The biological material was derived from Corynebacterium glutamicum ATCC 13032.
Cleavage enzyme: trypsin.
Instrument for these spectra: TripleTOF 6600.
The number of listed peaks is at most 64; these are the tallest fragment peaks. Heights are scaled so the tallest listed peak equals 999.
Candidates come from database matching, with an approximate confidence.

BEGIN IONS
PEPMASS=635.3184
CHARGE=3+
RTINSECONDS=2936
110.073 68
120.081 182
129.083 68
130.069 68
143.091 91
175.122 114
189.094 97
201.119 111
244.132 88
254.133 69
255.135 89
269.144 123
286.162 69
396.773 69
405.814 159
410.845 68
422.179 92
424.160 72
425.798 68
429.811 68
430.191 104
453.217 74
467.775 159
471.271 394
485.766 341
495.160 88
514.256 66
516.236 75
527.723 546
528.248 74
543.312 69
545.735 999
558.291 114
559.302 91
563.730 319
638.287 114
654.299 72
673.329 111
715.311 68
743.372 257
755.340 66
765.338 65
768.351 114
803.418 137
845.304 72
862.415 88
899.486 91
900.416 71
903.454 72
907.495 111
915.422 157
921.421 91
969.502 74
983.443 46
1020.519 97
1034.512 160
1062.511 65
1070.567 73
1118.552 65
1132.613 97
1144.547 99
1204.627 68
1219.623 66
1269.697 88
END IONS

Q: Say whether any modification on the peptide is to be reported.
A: Negative.

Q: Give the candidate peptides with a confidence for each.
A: LSEWNREFVANSPAGAR - 99%

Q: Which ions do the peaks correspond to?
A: y1 at 175.12, y5 at 471.27, y6 at 558.29, y8 at 743.37, y11 at 1118.55, b2 at 201.12, b4 at 516.24, b7 at 915.42, b8 at 1062.51, b9-NH3 at 1144.55, Imm-F at 120.08

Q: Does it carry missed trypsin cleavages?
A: Yes, 1; the enzyme did not cut after R6.

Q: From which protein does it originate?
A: Phospho-2-dehydro-3-deoxyheptonate aldolase (Cgl2178, Q8NNL5), residues 197 to 213.

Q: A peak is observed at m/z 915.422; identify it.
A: m/z: 915.422 | Ion: b7 | Description: the first 7 residues (LSEWNRE), charge 1+

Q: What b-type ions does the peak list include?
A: b2, b4, b7 and b8.